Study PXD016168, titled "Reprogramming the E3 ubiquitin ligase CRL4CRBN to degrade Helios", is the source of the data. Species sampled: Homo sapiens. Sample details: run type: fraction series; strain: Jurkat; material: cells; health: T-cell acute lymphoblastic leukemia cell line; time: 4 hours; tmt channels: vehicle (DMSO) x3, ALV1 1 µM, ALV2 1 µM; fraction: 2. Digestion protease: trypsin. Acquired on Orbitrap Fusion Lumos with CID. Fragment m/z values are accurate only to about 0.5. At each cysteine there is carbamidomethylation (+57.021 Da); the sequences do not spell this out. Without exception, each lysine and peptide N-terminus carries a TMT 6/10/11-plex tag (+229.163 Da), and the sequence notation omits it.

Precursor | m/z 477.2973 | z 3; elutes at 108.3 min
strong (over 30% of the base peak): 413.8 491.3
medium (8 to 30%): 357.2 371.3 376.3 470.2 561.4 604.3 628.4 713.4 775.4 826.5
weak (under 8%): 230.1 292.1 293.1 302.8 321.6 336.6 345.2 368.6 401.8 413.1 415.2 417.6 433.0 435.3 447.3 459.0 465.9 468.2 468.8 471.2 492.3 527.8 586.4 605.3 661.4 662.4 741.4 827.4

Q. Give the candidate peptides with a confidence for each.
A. NAVQALIDK [confident]

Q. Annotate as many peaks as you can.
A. 376.3 is y1, 491.3 is y2, 604.3 is y3, 415.2 is b2, 321.6 is b4 2+, 713.4 is b5, 357.2 is b5 2+, 826.5 is b6, 413.8 is b6 2+, 470.2 is b7 2+, 527.8 is b8 2+, 586.4 is y3-H2O, 492.3 is y2 isotope, 605.3 is y3 isotope, 827.4 is b6 isotope

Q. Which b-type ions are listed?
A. b2, b4, b5, b6, b7 and b8.

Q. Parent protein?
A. DGAT1/2-independent enzyme synthesizing storage lipids (TMEM68, Q96MH6), residues 299 to 307.